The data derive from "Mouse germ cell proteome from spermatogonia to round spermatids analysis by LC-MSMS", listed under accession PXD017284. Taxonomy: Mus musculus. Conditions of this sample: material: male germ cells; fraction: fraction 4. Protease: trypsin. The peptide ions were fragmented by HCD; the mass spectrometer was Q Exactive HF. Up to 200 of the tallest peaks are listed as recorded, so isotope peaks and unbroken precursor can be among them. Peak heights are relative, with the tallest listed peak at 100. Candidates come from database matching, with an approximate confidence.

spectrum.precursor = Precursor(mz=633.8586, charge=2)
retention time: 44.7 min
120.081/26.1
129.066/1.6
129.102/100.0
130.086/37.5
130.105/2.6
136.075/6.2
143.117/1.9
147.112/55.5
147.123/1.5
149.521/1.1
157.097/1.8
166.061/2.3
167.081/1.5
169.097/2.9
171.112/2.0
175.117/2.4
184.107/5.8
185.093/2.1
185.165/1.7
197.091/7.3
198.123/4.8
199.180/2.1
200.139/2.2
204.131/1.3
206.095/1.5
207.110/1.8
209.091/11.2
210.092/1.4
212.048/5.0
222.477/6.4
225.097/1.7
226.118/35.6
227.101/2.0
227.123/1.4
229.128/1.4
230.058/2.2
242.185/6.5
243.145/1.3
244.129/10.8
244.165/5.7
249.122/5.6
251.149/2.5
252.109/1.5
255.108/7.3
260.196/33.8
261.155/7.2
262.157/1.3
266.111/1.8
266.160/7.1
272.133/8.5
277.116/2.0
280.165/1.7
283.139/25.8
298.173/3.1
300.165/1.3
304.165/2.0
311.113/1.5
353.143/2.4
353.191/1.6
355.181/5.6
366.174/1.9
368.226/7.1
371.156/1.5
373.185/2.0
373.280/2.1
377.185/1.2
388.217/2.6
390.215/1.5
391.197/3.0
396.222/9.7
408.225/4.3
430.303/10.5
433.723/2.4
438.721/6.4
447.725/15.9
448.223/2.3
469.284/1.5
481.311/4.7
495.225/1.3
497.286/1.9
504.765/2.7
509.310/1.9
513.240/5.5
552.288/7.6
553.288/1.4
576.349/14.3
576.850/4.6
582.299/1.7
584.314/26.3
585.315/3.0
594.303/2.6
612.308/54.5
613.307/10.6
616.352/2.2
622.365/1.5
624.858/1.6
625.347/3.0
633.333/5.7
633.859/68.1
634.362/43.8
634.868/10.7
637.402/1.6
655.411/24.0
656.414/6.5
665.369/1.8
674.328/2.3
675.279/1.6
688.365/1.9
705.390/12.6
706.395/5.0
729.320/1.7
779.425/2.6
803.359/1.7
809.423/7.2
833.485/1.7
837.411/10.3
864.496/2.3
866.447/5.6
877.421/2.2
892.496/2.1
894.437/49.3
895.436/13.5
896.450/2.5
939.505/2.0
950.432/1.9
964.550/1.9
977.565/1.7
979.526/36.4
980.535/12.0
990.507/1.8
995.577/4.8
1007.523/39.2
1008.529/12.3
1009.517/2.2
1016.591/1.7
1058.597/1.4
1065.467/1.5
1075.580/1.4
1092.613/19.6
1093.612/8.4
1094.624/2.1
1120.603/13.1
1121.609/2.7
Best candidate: DRGPSVPQGLLK
Est. probability: 99%
Mass error: -5.2 ppm | Explained intensity: 77% | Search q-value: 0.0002 | Protein match: Leucine-rich repeat-containing protein 40 (Lrrc40, Q9CRC8) | Precursor neutral mass: 1265.703 Da
Fragment ions: y1 +K = 147.112 | y2 +L = 260.196 | y3 +L = 373.280 | y4 +G = 430.303 | y6 +PQ = 655.411 | y10 = 995.577 | y11^2 +R = 576.349 | b2 +DR = 272.133 | b5 +GPS = 513.240 | b6 +V = 612.308 | b7^2 +P = 355.181 | b8 +Q = 837.411 | b9 +G = 894.437 | b9^2 = 447.725 | b10 +L = 1007.523 | b11 +L = 1120.603 | y1-18 = 129.102 | y1-17 = 130.086 | y2-18 = 242.185 | y10-18 = 977.565 | b2-17 = 255.108 | b5-18 = 495.225 | b6-18 = 594.303 | b9-17 = 877.421 | b9-18^2 = 438.721 | b10-17 = 990.507 | b11-17^2 = 552.288 | a6 = 584.314 | a8 = 809.423 | a9 = 866.447 | a10 = 979.526 | a11 = 1092.613 | precursor-18^2 = 624.858 | precursor-17^2 = 625.347 | precursor^2 = 633.859 | internal GL-28 = 143.117 | internal PS-28 = 157.097 | internal PS-18 = 167.081 | internal GL = 171.112 | internal PS = 185.093 | internal PQ-28 = 198.123 | internal PQ = 226.118 | internal PQG = 283.139 | internal PQGL = 396.222 | internal PQGLL = 509.310 | y1-18+i = 130.105 | internal PQ+i = 227.123 | b9^2+i = 448.223 | y11^2+i = 576.850 | a6+i = 585.315 | b6+i = 613.307 | precursor^2+i = 634.362 | precursor^2+2i = 634.868 | y6+i = 656.414 | b9+i = 895.436 | a10+i = 980.535 | b10+i = 1008.529 | a11+i = 1093.612 | a11+2i = 1094.624 | b11+i = 1121.609